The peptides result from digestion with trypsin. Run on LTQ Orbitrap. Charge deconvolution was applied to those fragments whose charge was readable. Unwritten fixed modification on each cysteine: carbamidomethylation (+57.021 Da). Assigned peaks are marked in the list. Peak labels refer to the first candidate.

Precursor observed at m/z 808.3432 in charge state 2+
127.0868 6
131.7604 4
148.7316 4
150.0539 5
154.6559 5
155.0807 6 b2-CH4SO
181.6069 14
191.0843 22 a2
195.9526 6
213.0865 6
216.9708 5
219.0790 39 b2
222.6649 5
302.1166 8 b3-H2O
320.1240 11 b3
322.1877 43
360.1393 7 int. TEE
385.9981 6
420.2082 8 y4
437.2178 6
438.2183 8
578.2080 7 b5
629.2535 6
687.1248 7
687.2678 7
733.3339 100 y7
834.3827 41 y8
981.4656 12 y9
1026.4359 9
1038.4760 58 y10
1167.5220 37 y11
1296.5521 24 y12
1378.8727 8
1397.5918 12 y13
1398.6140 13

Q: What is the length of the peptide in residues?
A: The peptide is 15 residues long.

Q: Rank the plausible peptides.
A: M[+15.9949]ATEEGFTPSEGSEK (confident, 99%)